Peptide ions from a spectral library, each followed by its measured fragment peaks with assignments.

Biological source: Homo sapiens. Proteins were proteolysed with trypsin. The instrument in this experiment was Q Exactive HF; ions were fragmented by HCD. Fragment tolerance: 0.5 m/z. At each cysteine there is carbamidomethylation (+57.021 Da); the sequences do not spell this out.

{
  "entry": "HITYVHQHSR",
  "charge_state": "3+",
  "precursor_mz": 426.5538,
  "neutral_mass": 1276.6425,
  "ions": [[136.1, 32, "imm. Y"], [143.2, 13], [155.0, 9], [175.2, 37, "y1"], [178.2, 32], [187.2, 8], [209.2, 8], [220.1, 9], [221.2, 12], [223.1, 100, "a2"], [224.1, 14], [225.2, 7], [229.0, 25], [237.1, 60], [238.2, 9], [244.2, 7, "y2-H2O"], [249.2, 17], [251.1, 58, "b2"], [252.2, 9], [255.3, 17], [262.2, 27, "y2"], [265.1, 23], [266.1, 19], [271.0, 22], [290.2, 16], [315.2, 24], [316.2, 9], [332.8, 56, "y5²⁺"], [334.2, 15, "b3-H2O"], [352.1, 22, "b3"], [353.3, 10], [360.1, 14], [364.2, 10], [365.2, 9], [373.4, 12], [381.2, 10, "y3-H2O or y9³⁺"], [382.2, 30, "y6²⁺"], [385.0, 9], [398.2, 8], [399.2, 52, "y3"], [400.1, 18, "y3 13C"], [409.0, 9], [413.4, 8], [473.3, 9], [487.2, 8], [492.2, 9], [493.2, 8], [497.2, 17, "b4-H2O"], [501.2, 9], [509.2, 13], [510.1, 21], [511.2, 8], [514.4, 12, "y8²⁺"], [515.2, 15, "b4"], [527.2, 84, "y4"], [528.2, 20, "y4 13C"], [586.4, 10], [614.3, 21, "b5"], [629.3, 10], [664.3, 67, "y5"], [665.3, 26, "y5 13C"], [763.4, 28, "y6"], [764.4, 10, "y6 13C"], [926.5, 12, "y7"]]
}
Probability: 0.99